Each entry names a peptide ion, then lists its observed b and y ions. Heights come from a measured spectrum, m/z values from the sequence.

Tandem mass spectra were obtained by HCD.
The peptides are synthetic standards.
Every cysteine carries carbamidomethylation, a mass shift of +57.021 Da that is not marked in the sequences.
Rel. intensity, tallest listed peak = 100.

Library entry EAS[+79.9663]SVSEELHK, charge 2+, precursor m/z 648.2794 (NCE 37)
(742.373,100) [y_6]
(284.172,48) [y_2]
(841.441,22) [y_7]
(397.256,18) [y_3]
(147.113,13) [y_1]
(655.341,13) [y_5]
(526.298,11) [y_4]
(928.473,8) [y_8]
(201.087,4) [b_2]
(368.085,2) [b_3]
(371.690,2) [y_6^2]

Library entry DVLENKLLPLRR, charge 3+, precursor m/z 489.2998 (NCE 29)
(626.398,100) [y_10^2]
(569.856,32) [y_9^2]
(505.335,11) [y_8^2]
(215.103,10) [b_2]
(175.119,3) [y_1]
(541.357,3) [y_4]
(271.182,2) [y_4^2]
(327.724,2) [y_5^2]
(384.266,2) [y_6^2]
(328.187,1) [b_3]

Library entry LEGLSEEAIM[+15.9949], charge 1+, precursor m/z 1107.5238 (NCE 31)
(166.053,100) [y_1]
(300.155,87) [b_3]
(279.137,86) [y_2]
(829.394,72) [b_8]
(243.134,37) [b_2]
(758.357,29) [b_7]
(350.174,28) [y_3]
(413.239,21) [b_4]
(479.217,20) [y_4]
(629.314,16) [b_6]
(500.271,13) [b_5]
(942.478,11) [b_9]
(608.260,7) [y_5]
(865.397,4) [y_8]

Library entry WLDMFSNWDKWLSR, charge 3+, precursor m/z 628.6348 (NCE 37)
(561.314,100) [y_4]
(689.409,93) [y_5]
(804.436,72) [y_6]
(1191.591,72) [y_9]
(375.235,62) [y_3]
(669.833,50) [y_10^2]
(990.516,46) [y_7]
(175.119,43) [y_1]
(262.151,39) [y_2]
(1104.558,36) [y_8]
(792.867,35) [y_12^2]
(596.299,32) [y_9^2]
(1338.659,28) [y_10]
(735.353,18) [y_11^2]
(300.171,15) [b_2]
(552.783,12) [y_8^2]
(495.761,11) [y_7^2]
(415.198,6) [b_3]
(345.208,5) [y_5^2]
(849.409,5) [y_13^2]
(546.238,4) [b_4]

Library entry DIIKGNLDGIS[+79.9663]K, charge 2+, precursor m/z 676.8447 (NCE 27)
(229.118,100) [b_2]
(883.392,59) [y_8]
(869.473,58) [b_8]
(147.113,55) [y_1]
(342.202,48) [b_3]
(314.111,34) [y_2]
(562.789,33) [y_10^2]
(1039.578,23) [b_10]
(754.446,20) [b_7]
(1011.487,20) [y_9]
(484.217,17) [y_4]

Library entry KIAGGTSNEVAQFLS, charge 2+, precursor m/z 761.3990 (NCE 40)
(858.432,100) [b_9]
(957.500,28) [b_10]
(1028.537,27) [b_11]
(429.719,24) [b_9^2]
(729.389,24) [b_8]
(219.134,20) [y_2]
(1156.596,17) [b_12]
(313.223,10) [b_3]
(528.314,10) [b_6]
(242.186,7) [b_2]
(615.346,7) [b_7]
(427.266,5) [b_5]
(479.254,4) [b_10^2]
(365.198,3) [b_8^2]
(370.245,3) [b_4]
(106.050,2) [y_1]

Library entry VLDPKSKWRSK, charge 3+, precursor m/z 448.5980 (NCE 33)
(508.804,100) [y_8^2]
(791.452,30) [y_6]
(622.859,15) [y_10^2]
(566.317,11) [y_9^2]
(460.277,8) [y_7^2]
(576.325,8) [y_4]
(704.420,6) [y_5]
(919.547,5) [y_7]
(213.160,4) [b_2]
(1016.600,3) [y_8]
(328.187,2) [b_3]
(390.246,2) [y_3]
(396.230,2) [y_6^2]